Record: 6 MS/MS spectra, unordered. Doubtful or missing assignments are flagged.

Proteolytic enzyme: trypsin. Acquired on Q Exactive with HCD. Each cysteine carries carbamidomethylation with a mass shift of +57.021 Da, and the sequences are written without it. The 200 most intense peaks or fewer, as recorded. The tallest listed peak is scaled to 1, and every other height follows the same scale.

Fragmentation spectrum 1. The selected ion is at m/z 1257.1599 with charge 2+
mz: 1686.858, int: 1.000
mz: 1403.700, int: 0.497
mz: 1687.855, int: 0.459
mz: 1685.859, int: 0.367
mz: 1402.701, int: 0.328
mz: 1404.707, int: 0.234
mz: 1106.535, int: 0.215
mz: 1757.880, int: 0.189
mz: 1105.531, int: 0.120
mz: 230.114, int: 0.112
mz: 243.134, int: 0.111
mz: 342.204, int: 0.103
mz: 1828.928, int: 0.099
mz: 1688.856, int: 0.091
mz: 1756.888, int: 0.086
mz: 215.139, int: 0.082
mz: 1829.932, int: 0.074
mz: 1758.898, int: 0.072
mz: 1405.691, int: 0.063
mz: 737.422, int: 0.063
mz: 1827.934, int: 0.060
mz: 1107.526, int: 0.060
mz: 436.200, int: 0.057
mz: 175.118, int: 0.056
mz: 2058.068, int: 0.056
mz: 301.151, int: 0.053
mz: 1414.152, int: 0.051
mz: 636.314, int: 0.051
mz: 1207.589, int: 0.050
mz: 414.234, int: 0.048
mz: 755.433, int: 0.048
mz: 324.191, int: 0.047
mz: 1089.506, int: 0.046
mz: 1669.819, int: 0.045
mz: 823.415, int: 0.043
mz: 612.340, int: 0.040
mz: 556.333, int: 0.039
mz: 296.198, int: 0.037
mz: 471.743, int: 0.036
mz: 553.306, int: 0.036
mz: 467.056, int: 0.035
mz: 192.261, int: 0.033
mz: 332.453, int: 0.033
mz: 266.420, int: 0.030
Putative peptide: no peptide assigned
Measured neutral mass: 2512.305 Da

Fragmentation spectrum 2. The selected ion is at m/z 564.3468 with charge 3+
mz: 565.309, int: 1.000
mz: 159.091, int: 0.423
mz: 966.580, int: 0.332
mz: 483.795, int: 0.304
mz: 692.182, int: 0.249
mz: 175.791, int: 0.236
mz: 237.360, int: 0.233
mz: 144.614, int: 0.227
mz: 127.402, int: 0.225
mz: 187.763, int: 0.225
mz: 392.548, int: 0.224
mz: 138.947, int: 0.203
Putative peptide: VTILNLAPPAIIAAWK
Confidence in the match: weak
Also possible: -
Measured neutral mass: 1690.019 Da
Ions assigned: 159.09 (immonium W), 483.80 (y9^2), 966.58 (y9)

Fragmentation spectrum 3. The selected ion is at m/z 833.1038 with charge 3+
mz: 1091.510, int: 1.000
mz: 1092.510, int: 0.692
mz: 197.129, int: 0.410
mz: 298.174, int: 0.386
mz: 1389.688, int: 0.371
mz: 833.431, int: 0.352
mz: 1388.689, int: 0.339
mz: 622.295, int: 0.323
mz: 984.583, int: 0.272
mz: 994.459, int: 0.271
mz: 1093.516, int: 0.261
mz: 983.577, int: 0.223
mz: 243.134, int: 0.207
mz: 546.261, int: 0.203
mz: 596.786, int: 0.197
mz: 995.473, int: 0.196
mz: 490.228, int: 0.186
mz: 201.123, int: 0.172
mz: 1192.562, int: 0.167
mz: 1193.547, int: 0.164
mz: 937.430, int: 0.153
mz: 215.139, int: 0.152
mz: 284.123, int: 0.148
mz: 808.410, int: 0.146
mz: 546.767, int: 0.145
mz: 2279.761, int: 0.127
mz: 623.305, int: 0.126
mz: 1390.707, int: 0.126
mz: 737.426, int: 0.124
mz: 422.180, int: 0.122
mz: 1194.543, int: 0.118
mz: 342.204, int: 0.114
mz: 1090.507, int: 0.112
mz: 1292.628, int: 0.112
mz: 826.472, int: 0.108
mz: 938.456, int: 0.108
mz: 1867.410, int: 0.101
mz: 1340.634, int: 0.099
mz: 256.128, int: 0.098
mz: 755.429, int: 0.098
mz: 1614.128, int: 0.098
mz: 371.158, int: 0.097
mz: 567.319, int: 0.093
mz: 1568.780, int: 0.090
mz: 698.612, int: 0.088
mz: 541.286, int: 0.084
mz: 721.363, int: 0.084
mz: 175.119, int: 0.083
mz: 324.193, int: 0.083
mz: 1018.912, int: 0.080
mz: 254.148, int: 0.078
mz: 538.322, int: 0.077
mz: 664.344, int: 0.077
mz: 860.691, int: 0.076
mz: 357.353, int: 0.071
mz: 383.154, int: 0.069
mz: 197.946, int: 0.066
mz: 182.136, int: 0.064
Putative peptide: unassigned
Measured neutral mass: 2496.290 Da

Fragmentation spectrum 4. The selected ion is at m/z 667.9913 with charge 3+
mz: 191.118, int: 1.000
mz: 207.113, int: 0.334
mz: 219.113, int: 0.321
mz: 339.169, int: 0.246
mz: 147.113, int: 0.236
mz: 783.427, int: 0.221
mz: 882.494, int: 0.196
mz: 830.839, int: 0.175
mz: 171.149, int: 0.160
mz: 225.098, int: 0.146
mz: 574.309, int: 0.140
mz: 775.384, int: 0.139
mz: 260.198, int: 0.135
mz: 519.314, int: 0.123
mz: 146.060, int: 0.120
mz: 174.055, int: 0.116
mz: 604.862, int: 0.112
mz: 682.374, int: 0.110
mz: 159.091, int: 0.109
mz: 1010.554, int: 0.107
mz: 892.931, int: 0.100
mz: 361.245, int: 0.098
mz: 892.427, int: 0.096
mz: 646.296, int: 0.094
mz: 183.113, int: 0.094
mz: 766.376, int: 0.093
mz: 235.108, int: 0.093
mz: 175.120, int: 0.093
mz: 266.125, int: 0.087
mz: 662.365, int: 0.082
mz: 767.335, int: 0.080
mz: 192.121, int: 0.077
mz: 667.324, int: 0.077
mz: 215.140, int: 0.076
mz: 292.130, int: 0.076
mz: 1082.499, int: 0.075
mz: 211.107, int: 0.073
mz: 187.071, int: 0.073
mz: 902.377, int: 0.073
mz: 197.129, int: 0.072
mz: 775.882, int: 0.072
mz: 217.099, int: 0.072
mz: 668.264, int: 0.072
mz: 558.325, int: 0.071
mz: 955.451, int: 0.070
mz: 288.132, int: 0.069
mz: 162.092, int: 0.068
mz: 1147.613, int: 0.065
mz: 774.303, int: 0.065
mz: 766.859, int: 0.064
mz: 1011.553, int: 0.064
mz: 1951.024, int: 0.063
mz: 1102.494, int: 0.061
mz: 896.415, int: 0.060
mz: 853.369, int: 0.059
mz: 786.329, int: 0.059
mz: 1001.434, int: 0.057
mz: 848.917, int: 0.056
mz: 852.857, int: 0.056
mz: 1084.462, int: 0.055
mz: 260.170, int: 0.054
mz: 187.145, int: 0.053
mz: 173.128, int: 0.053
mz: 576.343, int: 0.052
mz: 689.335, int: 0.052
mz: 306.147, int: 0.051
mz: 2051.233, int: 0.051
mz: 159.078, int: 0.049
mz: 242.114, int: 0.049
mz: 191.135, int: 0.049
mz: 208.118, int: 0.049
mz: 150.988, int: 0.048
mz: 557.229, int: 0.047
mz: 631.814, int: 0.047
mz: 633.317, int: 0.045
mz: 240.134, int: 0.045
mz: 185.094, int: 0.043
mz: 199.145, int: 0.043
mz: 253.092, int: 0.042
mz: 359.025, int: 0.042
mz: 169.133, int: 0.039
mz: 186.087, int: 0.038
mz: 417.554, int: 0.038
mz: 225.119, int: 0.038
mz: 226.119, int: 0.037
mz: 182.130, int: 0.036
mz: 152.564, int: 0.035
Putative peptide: not identified
Measured neutral mass: 2000.952 Da

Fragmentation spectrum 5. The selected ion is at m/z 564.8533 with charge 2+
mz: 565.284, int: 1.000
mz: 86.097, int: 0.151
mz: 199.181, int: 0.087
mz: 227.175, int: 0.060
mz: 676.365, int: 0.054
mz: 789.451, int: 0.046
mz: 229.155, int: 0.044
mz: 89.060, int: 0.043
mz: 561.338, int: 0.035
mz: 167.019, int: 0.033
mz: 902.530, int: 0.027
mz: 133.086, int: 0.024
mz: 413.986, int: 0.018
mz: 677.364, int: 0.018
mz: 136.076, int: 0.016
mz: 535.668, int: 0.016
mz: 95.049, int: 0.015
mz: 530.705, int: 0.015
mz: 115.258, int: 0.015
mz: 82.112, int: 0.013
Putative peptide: LLLIDALTTR
Confidence in the match: strong
Also possible: -
Mass error: +0.6 ppm; Measured neutral mass: 1127.692 Da
Ions assigned: 86.10 (immonium L/I), 199.18 (a2), 227.18 (b2), 561.34 (y5), 676.37 (y6), 677.36 (y6 isotope), 789.45 (y7), 902.53 (y8)

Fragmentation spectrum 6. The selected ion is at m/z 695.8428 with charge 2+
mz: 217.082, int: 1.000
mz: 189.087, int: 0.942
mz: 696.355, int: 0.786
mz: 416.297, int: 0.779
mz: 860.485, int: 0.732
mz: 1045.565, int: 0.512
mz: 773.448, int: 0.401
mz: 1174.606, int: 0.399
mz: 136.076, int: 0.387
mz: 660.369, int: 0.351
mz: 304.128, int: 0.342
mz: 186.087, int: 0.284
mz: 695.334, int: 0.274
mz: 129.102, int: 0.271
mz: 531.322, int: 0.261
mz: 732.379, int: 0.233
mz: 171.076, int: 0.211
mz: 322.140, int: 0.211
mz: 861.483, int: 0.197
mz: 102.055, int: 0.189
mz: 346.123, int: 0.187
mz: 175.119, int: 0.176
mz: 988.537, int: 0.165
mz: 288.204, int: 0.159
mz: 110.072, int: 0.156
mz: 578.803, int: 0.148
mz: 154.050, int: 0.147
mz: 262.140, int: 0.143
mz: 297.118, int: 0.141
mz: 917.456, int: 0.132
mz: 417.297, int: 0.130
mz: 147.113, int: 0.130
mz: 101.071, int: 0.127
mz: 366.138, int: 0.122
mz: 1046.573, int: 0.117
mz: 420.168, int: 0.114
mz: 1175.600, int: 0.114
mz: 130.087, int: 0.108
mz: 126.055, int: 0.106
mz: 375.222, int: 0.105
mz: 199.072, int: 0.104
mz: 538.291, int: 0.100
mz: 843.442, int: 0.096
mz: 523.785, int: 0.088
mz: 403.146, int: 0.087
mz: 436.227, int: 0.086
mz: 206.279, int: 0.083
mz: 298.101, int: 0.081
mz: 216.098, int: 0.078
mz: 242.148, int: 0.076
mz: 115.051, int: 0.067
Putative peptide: unknown
Measured neutral mass: 1389.671 Da